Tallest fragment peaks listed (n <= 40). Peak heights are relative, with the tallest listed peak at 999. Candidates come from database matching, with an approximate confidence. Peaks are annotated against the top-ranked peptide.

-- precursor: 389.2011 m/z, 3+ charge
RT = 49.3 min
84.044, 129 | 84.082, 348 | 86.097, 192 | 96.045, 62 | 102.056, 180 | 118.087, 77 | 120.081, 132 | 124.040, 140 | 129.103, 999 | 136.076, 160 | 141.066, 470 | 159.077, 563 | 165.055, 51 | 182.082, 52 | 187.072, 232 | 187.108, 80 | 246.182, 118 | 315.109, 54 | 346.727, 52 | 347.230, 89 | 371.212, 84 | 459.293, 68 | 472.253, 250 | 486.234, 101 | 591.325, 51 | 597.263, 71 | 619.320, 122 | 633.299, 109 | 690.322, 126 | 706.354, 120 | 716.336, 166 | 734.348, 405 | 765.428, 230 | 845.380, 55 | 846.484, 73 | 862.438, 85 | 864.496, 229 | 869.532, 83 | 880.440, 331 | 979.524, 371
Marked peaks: y1 +V at 118.09 | y2 +K at 246.18 | y3 +T at 347.23 | y6 +RDF at 765.43 | y7 +V at 864.50 | y8 +D at 979.52 | b2 +GE at 187.07 | y7-18 at 846.48 | a2 at 159.08 | int. DVRD at 486.23 | E-18 immonium at 84.04 | K-17 immonium at 84.08 | E immonium at 102.06 | F immonium at 120.08
Matches:
- GEDVRDFTKV (confident, 99%)
Molecular formula: C50H80N14O18 | Calculated monoisotopic mass: 1164.5775 Da | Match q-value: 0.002 | Observed mass: 1164.581 Da | Stretches of unproven order: G1-E2, R5-F7

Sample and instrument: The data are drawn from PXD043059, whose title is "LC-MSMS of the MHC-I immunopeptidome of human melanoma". The material is from Homo sapiens. Sample details: extract: MHC class I immunoprecipitated peptides. These are peptides measured without any protease digest. MS/MS acquired on orbitrap.